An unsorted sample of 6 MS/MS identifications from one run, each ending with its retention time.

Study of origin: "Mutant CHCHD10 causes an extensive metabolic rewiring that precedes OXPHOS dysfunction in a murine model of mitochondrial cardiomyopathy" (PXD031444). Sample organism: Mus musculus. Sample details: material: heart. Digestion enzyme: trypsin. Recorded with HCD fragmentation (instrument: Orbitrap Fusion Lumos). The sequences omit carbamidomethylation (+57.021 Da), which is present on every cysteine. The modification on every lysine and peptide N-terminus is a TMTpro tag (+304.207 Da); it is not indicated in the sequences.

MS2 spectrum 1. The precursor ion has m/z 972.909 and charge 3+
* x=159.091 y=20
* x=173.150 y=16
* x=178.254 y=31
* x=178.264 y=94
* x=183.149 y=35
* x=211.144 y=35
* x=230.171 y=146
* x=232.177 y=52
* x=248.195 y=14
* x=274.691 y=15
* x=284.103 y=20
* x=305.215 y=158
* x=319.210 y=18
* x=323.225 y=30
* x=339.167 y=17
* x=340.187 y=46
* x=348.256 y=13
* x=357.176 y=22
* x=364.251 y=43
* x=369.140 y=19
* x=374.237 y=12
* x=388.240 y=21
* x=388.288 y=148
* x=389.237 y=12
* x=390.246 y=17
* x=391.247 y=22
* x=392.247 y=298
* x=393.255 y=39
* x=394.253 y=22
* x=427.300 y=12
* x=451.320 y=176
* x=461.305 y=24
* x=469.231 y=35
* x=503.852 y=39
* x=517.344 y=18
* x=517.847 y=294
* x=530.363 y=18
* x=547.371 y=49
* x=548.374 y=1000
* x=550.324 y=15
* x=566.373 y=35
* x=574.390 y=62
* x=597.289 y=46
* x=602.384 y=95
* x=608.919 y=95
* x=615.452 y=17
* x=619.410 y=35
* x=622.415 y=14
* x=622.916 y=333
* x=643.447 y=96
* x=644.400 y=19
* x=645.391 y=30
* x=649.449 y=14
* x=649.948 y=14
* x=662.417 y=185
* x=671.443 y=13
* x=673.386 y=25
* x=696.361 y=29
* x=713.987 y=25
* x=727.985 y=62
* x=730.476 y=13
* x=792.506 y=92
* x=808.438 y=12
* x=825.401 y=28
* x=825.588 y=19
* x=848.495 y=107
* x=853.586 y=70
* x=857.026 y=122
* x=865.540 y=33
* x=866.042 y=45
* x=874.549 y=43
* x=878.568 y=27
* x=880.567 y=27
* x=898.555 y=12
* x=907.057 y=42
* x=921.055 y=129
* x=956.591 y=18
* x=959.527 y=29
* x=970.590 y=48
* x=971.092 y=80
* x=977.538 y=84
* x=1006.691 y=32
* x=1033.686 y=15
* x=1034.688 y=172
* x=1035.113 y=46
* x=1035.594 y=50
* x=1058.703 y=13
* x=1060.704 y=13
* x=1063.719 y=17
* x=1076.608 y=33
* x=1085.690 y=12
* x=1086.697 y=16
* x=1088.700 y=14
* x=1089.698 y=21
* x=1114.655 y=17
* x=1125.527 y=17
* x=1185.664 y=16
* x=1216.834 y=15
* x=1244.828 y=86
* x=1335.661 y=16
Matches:
1. SPLKPLPLEEQVEWNPK (confident)
Fragment annotation: {"159.091": "imm(W)", "183.149": "int PL-CO", "211.144": "int PL", "274.691": "y2++", "305.215": "intact tag", "339.167": "int EQV-H2O", "340.187": "int PLE", "357.176": "int EQV", "364.251": "a1", "392.247": "b1", "451.320": "y1", "461.305": "a2", "469.231": "int PLEE", "517.847": "b4++", "530.363": "y2-H2O", "548.374": "y2", "550.324": "int PLPLE", "566.373": "b5++", "574.390": "a3", "597.289": "int PLEEQ", "602.384": "b3", "622.916": "b6++", "643.447": "int PLK", "645.391": "y3-NH3", "662.417": "y3", "671.443": "b7++", "696.361": "int PLEEQV", "727.985": "b8++", "792.506": "b9++", "848.495": "y4", "853.586": "int PLKPL", "857.026": "b10++", "921.055": "b11++", "959.527": "y5-H2O", "970.590": "b12++", "971.092": "b12++ isotope", "977.538": "y5", "1006.691": "a4", "1034.688": "b4", "1035.113": "b13++", "1076.608": "y6", "1216.834": "a6", "1244.828": "b6"}
RT: 80.5 min

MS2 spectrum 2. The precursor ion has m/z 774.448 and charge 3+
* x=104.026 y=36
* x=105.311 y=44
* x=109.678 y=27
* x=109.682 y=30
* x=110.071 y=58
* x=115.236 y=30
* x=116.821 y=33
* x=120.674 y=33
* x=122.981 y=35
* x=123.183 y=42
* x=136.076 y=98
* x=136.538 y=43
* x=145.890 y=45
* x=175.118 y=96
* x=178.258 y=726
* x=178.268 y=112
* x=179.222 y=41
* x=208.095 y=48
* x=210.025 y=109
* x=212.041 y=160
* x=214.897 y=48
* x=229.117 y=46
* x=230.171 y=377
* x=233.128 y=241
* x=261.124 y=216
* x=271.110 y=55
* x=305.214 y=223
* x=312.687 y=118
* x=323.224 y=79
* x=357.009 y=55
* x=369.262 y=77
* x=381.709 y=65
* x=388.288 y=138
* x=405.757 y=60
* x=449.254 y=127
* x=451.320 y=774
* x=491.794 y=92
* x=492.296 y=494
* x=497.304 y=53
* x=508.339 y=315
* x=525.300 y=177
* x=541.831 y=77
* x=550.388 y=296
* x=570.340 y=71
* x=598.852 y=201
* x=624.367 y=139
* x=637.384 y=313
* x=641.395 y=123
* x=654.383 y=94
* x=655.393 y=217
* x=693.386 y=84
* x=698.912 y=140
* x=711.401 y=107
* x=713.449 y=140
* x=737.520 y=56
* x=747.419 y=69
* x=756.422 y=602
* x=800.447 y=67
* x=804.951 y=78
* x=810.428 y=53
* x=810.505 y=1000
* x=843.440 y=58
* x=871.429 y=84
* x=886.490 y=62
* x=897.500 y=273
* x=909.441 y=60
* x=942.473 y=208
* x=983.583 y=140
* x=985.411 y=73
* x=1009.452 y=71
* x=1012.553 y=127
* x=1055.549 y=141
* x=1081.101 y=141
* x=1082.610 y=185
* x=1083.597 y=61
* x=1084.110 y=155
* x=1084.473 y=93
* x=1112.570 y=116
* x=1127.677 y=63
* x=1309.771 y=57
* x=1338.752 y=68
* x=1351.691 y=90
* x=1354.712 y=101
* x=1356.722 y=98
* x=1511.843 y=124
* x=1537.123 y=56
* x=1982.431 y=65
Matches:
1. KMDVGGLSDPYVK (confident)
Fragment annotation: {"136.076": "imm(Y)", "233.128": "int PY-CO", "261.124": "int PY", "305.214": "intact tag", "369.262": "b1++", "405.757": "y4++", "451.320": "y1", "492.296": "b3++", "541.831": "b4++", "550.388": "y2", "570.340": "b5++", "598.852": "b6++", "655.393": "b7++", "698.912": "b8++", "713.449": "y3", "737.520": "b1", "747.419": "b9-H2O++", "756.422": "b9++", "804.951": "b10++", "810.505": "y4", "886.490": "b11++", "983.583": "b3", "1309.771": "b7", "1338.752": "y10", "1511.843": "b9"}
RT: 59.2 min

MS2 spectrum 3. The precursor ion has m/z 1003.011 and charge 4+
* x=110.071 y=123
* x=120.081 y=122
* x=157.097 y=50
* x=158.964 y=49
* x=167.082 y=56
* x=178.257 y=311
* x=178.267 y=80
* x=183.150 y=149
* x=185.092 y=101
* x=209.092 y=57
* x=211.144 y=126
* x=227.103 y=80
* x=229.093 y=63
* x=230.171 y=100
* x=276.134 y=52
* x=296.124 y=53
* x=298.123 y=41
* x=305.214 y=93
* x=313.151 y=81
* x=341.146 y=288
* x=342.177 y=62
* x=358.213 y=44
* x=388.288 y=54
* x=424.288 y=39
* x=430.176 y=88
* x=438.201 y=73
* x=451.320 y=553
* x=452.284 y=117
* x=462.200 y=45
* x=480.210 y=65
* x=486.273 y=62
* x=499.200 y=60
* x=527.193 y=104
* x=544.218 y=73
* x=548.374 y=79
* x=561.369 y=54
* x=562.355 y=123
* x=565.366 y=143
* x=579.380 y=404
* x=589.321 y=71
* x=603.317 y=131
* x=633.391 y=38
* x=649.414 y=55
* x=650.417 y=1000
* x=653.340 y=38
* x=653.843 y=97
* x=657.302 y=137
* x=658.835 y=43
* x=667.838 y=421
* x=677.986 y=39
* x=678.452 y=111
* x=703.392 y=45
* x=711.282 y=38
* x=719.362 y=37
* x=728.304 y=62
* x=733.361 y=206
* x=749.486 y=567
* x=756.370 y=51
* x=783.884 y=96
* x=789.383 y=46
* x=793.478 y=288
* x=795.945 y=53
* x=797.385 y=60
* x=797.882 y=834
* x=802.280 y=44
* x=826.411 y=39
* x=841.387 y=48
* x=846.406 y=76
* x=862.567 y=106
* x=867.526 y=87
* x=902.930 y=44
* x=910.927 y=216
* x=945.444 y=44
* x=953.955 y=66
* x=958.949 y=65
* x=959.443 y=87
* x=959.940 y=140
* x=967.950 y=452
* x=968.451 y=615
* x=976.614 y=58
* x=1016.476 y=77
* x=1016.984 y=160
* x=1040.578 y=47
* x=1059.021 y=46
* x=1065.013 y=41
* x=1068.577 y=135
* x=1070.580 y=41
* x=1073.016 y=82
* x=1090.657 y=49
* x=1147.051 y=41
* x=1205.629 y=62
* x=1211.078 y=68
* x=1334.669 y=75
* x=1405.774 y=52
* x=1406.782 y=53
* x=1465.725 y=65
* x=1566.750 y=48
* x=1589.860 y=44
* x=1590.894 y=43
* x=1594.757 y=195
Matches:
1. FILDGW[Oxidation]H[Oxidation]EMEPENPLFQPSPSMNNLVAQK (confident)
Fragment annotation: {"110.071": "imm(H)", "120.081": "imm(F)", "157.097": "int PS-CO", "167.082": "int PS-H2O", "183.150": "int PL-CO", "185.092": "int PS", "209.092": "int EP-H2O", "211.144": "int PL", "227.103": "int EP", "229.093": "int NN", "276.134": "int FQ", "305.214": "intact tag", "313.151": "int QPS", "341.146": "int PEN", "342.177": "int NNL", "358.213": "int PLF", "424.288": "a1", "430.176": "int PSMN", "438.201": "int PENP", "451.320": "y1", "452.284": "b1", "486.273": "int PLFQ", "544.218": "int PSMNN", "561.369": "y2-H2O", "562.355": "y2-NH3", "565.366": "b2", "579.380": "y2", "603.317": "b7++", "633.391": "y3-NH3", "650.417": "y3", "657.302": "int PSMNNL", "658.835": "b8-H2O++", "667.838": "b8++", "678.452": "b3", "703.392": "y10++", "733.361": "b9++", "749.486": "y4", "793.478": "b4", "797.882": "b10++", "846.406": "b11++", "862.567": "y5", "910.927": "b12++", "958.949": "b13-H2O++", "959.443": "b13-NH3++", "959.940": "b13-NH3++ isotope", "967.950": "b13++", "968.451": "b13++ isotope", "976.614": "y6", "1016.476": "b14++", "1016.984": "b14++ isotope", "1073.016": "b15++", "1090.657": "y7", "1205.629": "b7", "1334.669": "b8", "1405.774": "y10", "1406.782": "y10 isotope", "1465.725": "b9", "1566.750": "a10", "1589.860": "y12", "1594.757": "b10"}
RT: 103.4 min

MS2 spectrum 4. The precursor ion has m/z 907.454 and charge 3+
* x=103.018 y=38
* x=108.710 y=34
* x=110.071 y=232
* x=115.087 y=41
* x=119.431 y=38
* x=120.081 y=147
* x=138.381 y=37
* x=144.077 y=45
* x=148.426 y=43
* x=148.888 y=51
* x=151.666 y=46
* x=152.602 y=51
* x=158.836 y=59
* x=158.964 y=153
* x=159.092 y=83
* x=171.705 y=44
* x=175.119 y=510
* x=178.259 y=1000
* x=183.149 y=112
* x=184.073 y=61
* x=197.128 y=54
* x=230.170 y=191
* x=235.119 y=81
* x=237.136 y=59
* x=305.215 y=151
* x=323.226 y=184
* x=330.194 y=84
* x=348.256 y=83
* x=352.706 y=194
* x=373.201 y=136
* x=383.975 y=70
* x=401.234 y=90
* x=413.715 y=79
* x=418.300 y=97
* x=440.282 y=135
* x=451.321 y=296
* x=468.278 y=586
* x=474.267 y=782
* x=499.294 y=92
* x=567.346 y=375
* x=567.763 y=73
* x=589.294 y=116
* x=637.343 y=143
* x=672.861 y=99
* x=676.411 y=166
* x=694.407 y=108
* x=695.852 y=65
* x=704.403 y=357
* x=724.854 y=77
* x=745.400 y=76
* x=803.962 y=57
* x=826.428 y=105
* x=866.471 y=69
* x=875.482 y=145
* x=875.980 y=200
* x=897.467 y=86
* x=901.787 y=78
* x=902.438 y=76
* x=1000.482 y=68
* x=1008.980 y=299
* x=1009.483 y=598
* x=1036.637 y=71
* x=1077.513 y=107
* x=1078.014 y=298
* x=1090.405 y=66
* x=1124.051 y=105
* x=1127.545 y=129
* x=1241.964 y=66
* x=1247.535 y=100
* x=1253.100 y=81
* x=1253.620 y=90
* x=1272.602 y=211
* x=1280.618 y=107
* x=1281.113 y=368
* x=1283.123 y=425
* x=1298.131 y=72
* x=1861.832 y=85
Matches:
1. YVHPLTEEAIEEMERDGLER (confident)
Fragment annotation: {"110.071": "imm(H)", "175.119": "y1", "305.215": "intact tag", "352.706": "b3++", "373.201": "y6++", "401.234": "b4++", "440.282": "a1", "468.278": "b1", "474.267": "y4", "499.294": "b6-H2O++", "567.346": "b2", "567.763": "y9++", "589.294": "y5", "637.343": "b8++", "672.861": "b9++", "676.411": "a3", "704.403": "b3", "745.400": "y6", "901.787": "p-NH3+++", "1008.980": "y17++", "1009.483": "y17++ isotope", "1077.513": "y18++", "1124.051": "b16++"}
RT: 72.8 min

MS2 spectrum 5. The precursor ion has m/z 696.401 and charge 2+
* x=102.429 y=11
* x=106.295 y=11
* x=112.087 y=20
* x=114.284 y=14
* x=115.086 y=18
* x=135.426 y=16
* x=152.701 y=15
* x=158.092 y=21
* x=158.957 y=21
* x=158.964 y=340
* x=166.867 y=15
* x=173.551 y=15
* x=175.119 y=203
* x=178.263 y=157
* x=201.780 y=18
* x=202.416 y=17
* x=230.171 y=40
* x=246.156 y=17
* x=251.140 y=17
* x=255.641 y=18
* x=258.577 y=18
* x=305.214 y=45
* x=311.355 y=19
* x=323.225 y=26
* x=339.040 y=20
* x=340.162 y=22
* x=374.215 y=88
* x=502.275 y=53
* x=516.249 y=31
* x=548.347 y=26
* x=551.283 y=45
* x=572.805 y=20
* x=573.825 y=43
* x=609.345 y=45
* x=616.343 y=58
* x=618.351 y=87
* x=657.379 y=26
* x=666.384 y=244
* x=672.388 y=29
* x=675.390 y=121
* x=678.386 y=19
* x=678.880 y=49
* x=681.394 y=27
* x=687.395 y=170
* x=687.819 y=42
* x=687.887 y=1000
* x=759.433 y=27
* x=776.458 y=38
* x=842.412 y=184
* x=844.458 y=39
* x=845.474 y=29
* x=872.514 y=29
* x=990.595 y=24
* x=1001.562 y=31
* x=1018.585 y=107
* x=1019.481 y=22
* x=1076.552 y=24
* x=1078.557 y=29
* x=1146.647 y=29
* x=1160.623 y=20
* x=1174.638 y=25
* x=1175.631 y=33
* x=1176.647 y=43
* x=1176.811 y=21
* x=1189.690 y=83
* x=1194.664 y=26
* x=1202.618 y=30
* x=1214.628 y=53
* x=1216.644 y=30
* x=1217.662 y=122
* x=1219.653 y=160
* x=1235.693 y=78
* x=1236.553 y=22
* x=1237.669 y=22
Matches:
1. SRVEIEQAR (fairly confident)
Fragment annotation: {"112.087": "imm(R-NH3)", "158.092": "y1-NH3", "175.119": "y1", "246.156": "y2", "305.214": "intact tag", "374.215": "y3", "548.347": "b2", "573.825": "b7++", "609.345": "b8++", "616.343": "y5", "687.395": "p-H2O++", "687.887": "p-NH3++", "759.433": "b4-NH3", "776.458": "b4", "844.458": "y7", "872.514": "b5-NH3", "990.595": "a6", "1001.562": "b6-NH3", "1018.585": "b6", "1146.647": "b7"}
RT: 16.4 min

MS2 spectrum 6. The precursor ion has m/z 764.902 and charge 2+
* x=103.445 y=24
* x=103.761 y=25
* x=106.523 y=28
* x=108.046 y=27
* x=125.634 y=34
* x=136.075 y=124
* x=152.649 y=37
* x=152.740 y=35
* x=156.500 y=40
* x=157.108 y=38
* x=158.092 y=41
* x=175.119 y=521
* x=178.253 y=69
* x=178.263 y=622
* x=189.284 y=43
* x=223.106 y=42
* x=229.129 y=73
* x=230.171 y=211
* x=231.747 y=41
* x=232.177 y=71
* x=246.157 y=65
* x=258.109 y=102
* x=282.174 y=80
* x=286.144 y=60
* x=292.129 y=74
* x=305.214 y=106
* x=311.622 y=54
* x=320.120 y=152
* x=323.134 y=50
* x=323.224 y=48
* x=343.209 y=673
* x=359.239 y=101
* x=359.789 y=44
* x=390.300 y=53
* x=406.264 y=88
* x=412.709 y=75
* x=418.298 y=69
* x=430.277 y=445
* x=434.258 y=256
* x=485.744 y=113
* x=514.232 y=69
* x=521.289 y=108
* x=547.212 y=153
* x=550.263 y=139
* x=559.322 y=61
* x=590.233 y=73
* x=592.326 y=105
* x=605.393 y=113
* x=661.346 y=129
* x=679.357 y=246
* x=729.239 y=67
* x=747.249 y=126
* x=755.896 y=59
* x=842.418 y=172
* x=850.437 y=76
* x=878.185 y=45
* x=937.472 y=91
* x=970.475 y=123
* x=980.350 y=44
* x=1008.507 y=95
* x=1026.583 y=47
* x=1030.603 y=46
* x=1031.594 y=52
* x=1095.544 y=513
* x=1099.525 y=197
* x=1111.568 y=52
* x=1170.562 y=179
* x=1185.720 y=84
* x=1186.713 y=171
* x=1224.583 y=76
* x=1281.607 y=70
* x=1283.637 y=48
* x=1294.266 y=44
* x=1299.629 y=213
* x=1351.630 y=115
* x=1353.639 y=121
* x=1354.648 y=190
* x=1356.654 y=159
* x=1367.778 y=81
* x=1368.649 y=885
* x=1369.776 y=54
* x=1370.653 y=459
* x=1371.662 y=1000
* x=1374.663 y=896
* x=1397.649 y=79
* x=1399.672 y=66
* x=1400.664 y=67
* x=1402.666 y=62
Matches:
1. ESASYQEALAR (confident)
Fragment annotation: {"136.075": "imm(Y)", "157.108": "y1-H2O", "158.092": "y1-NH3", "175.119": "y1", "229.129": "y2-NH3", "246.157": "y2", "305.214": "intact tag", "359.239": "y3", "406.264": "a1", "430.277": "y4", "434.258": "b1", "521.289": "b2", "559.322": "y5", "592.326": "b3", "661.346": "b4-H2O", "679.357": "b4", "755.896": "p-H2O++", "842.418": "b5", "850.437": "y7", "937.472": "y8", "970.475": "b6", "1008.507": "y9", "1095.544": "y10", "1099.525": "b7", "1170.562": "b8", "1283.637": "b9"}
RT: 30.8 min